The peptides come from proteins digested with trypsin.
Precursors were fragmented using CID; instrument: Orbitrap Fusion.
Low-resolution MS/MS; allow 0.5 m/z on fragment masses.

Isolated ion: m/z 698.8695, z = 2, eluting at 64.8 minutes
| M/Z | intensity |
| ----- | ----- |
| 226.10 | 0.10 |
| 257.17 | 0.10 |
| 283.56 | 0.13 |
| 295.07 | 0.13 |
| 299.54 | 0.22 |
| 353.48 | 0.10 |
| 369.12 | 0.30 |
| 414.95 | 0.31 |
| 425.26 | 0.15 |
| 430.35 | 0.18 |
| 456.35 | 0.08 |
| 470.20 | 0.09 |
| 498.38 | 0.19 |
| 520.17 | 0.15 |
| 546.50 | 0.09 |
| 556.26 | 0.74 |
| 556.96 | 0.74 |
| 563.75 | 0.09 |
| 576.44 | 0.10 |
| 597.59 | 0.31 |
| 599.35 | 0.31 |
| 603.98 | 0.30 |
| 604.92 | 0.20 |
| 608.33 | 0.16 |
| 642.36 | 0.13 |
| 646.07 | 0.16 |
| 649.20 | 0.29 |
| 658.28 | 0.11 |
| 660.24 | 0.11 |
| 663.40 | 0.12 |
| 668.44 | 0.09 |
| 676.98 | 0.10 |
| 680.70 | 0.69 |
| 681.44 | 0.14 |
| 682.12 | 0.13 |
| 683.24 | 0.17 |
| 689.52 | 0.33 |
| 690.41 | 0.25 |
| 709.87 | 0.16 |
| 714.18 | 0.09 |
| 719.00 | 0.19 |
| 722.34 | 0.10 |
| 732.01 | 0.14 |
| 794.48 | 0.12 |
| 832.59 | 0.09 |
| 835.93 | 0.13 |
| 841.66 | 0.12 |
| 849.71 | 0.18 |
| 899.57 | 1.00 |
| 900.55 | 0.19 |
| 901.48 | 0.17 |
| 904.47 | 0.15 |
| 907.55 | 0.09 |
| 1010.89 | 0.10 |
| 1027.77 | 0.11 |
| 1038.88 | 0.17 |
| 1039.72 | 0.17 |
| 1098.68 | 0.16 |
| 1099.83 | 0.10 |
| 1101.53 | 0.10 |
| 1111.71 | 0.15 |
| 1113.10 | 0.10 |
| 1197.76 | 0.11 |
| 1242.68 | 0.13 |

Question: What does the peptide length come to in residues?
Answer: 14 residues in total.

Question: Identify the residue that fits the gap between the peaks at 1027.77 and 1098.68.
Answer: Difference 70.91, in line with alanine (A) (residue mass 71.04).

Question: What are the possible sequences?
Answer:
#1 AQVAQPGGDTIFGK[Label:13C(6)15N(2)] - 0.99

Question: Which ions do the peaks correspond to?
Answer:
b5: 498.38
y12++: 599.35
a8: 681.44
parent-H2O++: 689.52
y9: 899.57
y9 13C: 900.55
b10-H2O: 907.55
y10: 1027.77
y11: 1098.68
y11 13C: 1099.83
y12: 1197.76
b13: 1242.68

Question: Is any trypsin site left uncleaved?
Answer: The peptide contains none.

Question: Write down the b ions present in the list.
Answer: b5 and b13.

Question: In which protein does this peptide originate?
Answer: Adenosine 5'-monophosphoramidase HINT1 (Hint1, P70349), residues 8 to 21.

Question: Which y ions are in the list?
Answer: y9, y10, y11 and y12.